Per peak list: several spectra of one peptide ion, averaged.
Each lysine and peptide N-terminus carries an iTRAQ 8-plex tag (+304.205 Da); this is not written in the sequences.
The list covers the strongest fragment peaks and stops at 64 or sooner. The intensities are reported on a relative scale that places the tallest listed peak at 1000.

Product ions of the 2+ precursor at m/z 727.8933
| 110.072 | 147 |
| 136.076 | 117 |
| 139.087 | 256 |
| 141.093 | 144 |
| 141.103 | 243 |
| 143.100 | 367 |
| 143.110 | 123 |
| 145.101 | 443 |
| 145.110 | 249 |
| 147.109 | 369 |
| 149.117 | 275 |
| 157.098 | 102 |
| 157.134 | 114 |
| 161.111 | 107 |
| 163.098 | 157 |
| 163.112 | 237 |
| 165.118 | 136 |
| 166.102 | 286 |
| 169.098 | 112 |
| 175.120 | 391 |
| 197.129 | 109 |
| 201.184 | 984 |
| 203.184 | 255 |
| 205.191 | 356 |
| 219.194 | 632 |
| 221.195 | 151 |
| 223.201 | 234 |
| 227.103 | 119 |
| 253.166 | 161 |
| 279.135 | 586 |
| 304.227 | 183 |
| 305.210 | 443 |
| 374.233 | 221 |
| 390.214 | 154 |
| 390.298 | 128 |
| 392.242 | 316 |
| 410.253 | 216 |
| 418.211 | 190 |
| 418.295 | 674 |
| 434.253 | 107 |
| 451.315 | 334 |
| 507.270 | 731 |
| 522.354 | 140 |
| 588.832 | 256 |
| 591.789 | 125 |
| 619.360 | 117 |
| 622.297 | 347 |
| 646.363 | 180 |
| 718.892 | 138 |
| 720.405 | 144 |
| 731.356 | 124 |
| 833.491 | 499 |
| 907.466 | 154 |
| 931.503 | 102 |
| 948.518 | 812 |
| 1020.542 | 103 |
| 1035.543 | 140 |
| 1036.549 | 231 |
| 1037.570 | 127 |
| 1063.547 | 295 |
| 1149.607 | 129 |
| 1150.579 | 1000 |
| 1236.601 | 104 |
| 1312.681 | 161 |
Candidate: SN[Deamidated]DITALRPY [very high, 99%]
Modified residues: deamidation on N2 | Formula: C57[13C]7H103N16[15N]O21 | Calculated mass: 1453.7720 Da | Protein match: Uncharacterized lipoprotein YbjP (ybjP, P75818) | Position in protein: 57-66 | Protein's organism: Escherichia coli | Order not shown by the fragments: P9-Y10
Ion assignments: imm Y at 136.076, y2 at 279.135, cleaved tag at 305.210, b1 at 392.242, y3-17 at 418.211, b2 at 507.270, b8^2 at 588.832, y5 at 619.360, b3 at 622.297, precursor-18^2 at 718.892, y6 at 720.405, y7 at 833.491, b6 at 907.466, y8-17 at 931.503, y8 at 948.518, b7 at 1020.542, y9 at 1063.547

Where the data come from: Organism of origin: Escherichia coli. The fragments were produced by HCD.